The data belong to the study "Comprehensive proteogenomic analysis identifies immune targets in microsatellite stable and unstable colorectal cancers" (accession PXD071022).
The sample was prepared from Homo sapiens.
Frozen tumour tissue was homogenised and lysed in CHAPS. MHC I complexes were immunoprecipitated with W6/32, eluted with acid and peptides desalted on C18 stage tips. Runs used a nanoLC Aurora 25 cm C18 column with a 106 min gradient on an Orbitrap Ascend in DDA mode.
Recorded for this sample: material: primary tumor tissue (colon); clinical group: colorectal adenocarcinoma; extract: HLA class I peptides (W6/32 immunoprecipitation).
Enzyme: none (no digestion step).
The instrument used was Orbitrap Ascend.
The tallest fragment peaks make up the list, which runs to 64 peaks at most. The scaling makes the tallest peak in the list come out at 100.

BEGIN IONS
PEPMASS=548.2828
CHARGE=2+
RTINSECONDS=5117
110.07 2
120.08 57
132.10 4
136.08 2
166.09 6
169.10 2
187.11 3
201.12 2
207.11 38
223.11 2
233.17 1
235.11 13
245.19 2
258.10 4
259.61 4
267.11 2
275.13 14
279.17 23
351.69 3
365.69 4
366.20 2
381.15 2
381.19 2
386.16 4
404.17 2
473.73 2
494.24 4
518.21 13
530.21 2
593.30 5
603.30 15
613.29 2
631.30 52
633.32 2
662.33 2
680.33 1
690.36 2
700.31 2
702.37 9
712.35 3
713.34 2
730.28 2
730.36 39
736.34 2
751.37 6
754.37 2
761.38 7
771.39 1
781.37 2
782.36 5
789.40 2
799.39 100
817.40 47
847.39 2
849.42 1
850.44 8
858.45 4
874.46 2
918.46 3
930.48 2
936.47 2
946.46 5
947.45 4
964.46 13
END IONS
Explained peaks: [(110.07, "Imm-H"), (120.08, "Imm-F"), (132.10, "y1"), (169.10, "int(VS-H2O)"), (187.11, "int(VS)"), (207.11, "int(SF-CO)"), (235.11, "int(SF)"), (259.61, "b4 2+"), (267.11, "int(HE)"), (275.13, "b2"), (279.17, "y2"), (365.69, "b6 2+"), (366.20, "y3"), (381.15, "int(HEN)"), (386.16, "b3-H2O"), (404.17, "b3"), (473.73, "b8-H2O 2+"), (494.24, "int(HENL)"), (518.21, "b4"), (603.30, "a5"), (613.29, "b5-H2O"), (631.30, "b5"), (702.37, "a6"), (712.35, "b6-H2O"), (713.34, "b6-NH3"), (730.36, "b6"), (789.40, "a7"), (799.39, "b7-H2O"), (817.40, "b7"), (936.47, "a8"), (946.46, "b8-H2O"), (964.46, "b8")]
Possible peptides:
#1 HHENLVSFL, 0.99
Mods: none | Chemical formula: C50H74N14O14 | Calculated monoisotopic mass: 1094.5509 Da | Error: +0.1 ppm | Explained intensity: 84% | Bonds covered: 7 of 8 | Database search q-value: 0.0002 | Protein match: Twisted gastrulation protein homolog 1 (TWSG1, Q9GZX9) | Protein positions: 129-137 | Taxon: Homo sapiens | Precursor neutral mass: 1094.551 Da